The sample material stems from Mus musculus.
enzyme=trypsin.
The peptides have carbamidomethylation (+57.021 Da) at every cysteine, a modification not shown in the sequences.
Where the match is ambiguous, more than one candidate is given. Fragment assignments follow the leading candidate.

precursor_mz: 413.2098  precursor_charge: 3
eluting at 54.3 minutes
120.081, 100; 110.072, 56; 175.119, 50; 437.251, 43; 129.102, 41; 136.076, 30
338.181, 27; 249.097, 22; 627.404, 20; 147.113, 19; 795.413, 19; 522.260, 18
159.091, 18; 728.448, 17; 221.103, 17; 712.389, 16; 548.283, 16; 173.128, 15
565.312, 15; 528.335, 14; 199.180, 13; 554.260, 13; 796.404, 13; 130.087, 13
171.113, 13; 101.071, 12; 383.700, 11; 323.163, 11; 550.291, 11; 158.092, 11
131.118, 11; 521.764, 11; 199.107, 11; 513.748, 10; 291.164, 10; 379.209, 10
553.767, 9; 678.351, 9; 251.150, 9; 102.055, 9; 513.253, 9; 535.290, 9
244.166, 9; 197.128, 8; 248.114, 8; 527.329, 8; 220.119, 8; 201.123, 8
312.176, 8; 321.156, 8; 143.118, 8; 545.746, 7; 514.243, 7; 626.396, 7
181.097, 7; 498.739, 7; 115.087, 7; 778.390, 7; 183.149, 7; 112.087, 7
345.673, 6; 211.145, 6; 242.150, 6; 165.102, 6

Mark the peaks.
101.071 → imm(Q)
110.072 → imm(H)
112.087 → imm(R-NH3)
120.081 → imm(F)
136.076 → imm(Y)
158.092 → y1-NH3
175.119 → y1
242.150 → b2
321.156 → y2-NH3
338.181 → y2
379.209 → b3
437.251 → y3
498.739 → y7++
548.283 → y4-NH3
554.260 → y8-NH3++
565.312 → y4
795.413 → y6-CH4SO

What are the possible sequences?
LQHM[+15.9949]FQVYR
P(correct): 99%

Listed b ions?
b2 and b3.

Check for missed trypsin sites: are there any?
No.

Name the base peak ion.
The peak at m/z 120.081 belongs to imm(F), i.e. the immonium ion of phenylalanine.

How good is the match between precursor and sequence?
Expected m/z 413.2097; deviation +0.2 ppm.